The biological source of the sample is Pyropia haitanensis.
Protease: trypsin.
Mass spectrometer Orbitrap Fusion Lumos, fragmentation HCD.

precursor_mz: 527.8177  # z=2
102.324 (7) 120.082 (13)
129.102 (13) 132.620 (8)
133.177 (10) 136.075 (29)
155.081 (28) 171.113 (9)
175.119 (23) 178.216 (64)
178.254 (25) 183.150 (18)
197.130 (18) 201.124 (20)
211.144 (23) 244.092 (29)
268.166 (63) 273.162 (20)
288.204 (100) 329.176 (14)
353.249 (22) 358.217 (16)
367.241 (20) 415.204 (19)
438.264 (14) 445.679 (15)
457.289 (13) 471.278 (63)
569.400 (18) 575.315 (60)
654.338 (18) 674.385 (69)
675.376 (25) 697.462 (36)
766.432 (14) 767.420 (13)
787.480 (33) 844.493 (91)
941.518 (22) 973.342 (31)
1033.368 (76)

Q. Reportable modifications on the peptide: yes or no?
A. Nope.

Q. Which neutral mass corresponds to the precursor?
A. 1053.621 Da, calculated as (m/z − 1.00728) × 2.

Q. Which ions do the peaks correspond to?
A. 175.119 is y1, 288.204 is y2, 575.315 is y5, 674.385 is y6, 787.480 is y7, 844.493 is y8, 471.278 is y9^2, 211.144 is b2, 268.166 is b3, 767.420 is b8, 329.176 is y6-17^2, 183.150 is a2, 155.081 is internal PG, 171.113 is internal GL

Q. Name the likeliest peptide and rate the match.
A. LPGLVATDIR (confidence 0.99)

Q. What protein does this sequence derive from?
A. Uncharacterized protein (I4F81_009069, A0ACC3C9V5, Pyropia yezoensis), residues 207 to 216.